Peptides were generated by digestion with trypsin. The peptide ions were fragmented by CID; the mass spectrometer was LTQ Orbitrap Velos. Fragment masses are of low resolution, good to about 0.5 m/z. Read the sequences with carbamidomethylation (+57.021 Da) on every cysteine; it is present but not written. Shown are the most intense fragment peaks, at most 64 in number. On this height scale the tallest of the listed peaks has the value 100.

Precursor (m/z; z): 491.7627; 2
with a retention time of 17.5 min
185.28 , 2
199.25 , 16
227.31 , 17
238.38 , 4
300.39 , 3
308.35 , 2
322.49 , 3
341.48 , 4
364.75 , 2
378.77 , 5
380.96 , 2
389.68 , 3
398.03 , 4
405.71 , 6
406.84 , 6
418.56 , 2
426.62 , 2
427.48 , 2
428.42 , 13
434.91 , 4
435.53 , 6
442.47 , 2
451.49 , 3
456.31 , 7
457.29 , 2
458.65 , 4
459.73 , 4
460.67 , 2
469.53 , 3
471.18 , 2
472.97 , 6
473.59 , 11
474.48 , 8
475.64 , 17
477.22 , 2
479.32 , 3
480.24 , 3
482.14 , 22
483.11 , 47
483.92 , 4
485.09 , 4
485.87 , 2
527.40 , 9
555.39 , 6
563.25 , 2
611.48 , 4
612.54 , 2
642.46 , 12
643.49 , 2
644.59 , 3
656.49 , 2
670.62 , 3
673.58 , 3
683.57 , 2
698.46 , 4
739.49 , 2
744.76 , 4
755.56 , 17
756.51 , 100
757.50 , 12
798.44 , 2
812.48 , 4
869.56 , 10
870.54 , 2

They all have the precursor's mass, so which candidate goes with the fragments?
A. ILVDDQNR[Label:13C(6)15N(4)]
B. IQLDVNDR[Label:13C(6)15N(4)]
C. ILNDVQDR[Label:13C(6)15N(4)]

(C)

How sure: 0.99
Fragment assignments:
- 185.28: y1
- 199.25: a2
- 227.31: b2
- 300.39: y2
- 341.48: b3
- 378.77: y6(2+)
- 428.42: y3
- 456.31: b4
- 457.29: b4 isotope
- 483.11: precursor-H2O(2+)
- 527.40: y4
- 555.39: b5
- 642.46: y5
- 643.49: y5 isotope
- 683.57: b6
- 739.49: y6-NH3
- 756.51: y6
- 757.50: y6 isotope
- 798.44: b7
- 869.56: y7
- 870.54: y7 isotope